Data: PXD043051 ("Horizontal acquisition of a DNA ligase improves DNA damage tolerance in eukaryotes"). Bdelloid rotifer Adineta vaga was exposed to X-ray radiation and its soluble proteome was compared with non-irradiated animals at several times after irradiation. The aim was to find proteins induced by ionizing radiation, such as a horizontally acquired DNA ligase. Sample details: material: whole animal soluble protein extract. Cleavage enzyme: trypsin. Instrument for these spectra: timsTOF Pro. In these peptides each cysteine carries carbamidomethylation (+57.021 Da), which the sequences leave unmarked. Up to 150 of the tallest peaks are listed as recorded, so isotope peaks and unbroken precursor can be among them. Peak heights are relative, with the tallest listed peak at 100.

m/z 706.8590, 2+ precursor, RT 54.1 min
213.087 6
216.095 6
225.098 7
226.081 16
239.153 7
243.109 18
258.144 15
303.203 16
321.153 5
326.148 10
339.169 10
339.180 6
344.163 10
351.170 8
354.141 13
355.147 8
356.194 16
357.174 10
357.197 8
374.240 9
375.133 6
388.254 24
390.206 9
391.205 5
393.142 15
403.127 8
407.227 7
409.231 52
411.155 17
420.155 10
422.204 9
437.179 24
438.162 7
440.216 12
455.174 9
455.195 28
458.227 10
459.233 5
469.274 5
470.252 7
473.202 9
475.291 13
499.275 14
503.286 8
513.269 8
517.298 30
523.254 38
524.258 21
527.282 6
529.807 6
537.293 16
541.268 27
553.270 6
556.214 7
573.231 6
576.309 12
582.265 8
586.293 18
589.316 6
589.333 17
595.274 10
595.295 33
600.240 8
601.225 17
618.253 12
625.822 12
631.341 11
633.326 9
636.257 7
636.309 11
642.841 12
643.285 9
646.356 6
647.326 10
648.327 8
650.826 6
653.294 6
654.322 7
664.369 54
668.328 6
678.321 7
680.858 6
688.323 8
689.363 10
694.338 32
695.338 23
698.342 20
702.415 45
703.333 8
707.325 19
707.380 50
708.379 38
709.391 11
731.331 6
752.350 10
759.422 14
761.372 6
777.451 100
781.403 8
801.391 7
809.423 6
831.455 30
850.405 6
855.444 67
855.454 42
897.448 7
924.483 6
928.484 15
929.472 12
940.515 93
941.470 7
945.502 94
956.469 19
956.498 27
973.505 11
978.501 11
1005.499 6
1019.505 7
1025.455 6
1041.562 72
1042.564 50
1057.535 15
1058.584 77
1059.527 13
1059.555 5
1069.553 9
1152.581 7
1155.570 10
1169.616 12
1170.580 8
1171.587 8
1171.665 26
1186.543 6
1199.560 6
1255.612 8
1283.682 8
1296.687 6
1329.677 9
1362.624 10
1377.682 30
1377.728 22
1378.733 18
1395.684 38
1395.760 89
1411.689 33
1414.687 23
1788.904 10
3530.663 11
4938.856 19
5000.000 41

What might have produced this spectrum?
ENQTYLFELQK, probability 99%

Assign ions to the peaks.
216.095 = a2, 226.081 = b2-H2O, 258.144 = y2-NH3, 344.163 = a3, 354.141 = b3-H2O, 388.254 = y3, 390.206 = internal LFE, 391.205 = internal LFE iso1, 455.195 = b4-H2O, 473.202 = b4, 503.286 = internal LFEL, 517.298 = y4, 553.270 = internal YLFE, 576.309 = y9-H2O 2+, 618.253 = b5-H2O, 633.326 = y10-H2O 2+, 636.257 = b5, 646.356 = y5-H2O, 664.369 = y5, 698.342 = parent-NH3 2+, 731.331 = b6-H2O, 777.451 = y6, 940.515 = y7, 1025.455 = b8, 1041.562 = y8, 1042.564 = y8 iso1, 1152.581 = y9-NH3, 1169.616 = y9, 1283.682 = y10

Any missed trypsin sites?
There are none.

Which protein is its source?
Protein phosphatase 1 regulatory subunit 21 (XAT740_LOCUS42887, A0A815X194, Adineta ricciae), residues 602 to 612 (not unique: other genes encoding it, 6).

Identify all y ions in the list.
y3, y4, y5, y6, y7, y8, y9 and y10.

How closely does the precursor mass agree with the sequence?
The error is +3.6 ppm, given a calculated m/z of 706.8564.